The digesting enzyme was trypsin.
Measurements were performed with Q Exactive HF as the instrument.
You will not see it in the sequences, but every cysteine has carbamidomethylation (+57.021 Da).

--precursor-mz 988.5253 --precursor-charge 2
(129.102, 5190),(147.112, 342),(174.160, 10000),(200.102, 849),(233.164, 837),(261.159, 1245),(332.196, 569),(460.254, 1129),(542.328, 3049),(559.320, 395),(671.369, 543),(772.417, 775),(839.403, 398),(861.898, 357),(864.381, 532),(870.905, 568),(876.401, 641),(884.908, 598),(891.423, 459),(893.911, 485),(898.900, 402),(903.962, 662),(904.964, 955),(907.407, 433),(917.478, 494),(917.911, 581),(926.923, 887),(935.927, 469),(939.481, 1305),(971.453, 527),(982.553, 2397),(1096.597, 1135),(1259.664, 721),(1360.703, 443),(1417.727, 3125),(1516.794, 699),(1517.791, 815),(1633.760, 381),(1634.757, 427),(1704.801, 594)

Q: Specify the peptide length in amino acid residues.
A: 18 residues in total.

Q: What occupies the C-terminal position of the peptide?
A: K, that is, lysine.

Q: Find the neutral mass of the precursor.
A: Neutral mass: 1975.036 Da; formula: (m/z − 1.00728) × 2.

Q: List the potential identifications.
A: FIAQVGTYNPLTEPAQVK (99%)

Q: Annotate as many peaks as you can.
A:
* 147.112 = y1 +K
* 542.328 = y5
* 671.369 = y6 +E
* 772.417 = y7 +T
* 982.553 = y9 +PL
* 1096.597 = y10 +N
* 1259.664 = y11 +Y
* 1360.703 = y12 +T
* 1417.727 = y13 +G
* 1516.794 = y14 +V
* 261.159 = b2 +FI
* 332.196 = b3 +A
* 460.254 = b4 +Q
* 559.320 = b5 +V
* 129.102 = y1-H2O
* 233.164 = a2
* 1517.791 = y14 13C

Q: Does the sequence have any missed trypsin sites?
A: None were missed.